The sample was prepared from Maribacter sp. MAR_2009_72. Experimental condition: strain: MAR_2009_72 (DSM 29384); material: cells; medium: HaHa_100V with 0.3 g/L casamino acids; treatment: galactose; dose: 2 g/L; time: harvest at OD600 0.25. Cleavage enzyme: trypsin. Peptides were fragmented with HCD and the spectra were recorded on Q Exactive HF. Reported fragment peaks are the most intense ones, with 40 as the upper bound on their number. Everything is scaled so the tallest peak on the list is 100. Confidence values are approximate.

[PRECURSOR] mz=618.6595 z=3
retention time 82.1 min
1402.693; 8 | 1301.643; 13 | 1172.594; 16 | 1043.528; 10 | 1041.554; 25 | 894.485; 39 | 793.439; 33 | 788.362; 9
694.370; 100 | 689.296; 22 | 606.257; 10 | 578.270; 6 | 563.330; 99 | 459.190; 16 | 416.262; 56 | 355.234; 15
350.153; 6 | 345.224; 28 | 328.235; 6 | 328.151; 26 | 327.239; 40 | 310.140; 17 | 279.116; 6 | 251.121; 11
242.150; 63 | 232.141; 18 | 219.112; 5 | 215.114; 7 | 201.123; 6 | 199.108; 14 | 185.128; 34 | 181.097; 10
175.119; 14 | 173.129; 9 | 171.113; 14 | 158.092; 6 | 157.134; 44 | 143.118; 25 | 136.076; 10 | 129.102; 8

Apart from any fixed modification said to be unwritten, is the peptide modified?
The answer is no.

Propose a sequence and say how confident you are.
ALGIPTEMFTVMFALGR (very strong)

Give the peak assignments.
694.370: y6
563.330: y5
242.150: b3
416.262: y4
157.134: a2
327.239: a4
894.485: y8
185.128: b2
793.439: y7
345.224: y3
328.151: internal-PTE
143.118: internal-LG-CO
1041.554: y9
232.141: y2
310.140: internal-PTE-H2O
459.190: internal-PTEM
1172.594: y10
355.234: b4
175.119: y1
171.113: internal-LG
199.108: internal-PT
1301.643: y11
251.121: internal-MF-CO
1043.528: b10-H2O
181.097: internal-PT-H2O
606.257: internal-PTEMF
173.129: internal-TV-CO
1402.693: y12
215.114: y2-NH3
201.123: internal-TV
350.153: internal-MFA
279.116: internal-MF
158.092: y1-NH3
219.112: internal-FA

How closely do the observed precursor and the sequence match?
The deviation from the calculated m/z of 618.6599 is -0.7 ppm.

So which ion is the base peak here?
Peak m/z 694.370 -> y6: the last 6 residues (MFALGR), charge 1+.

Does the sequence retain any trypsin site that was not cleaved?
No, none.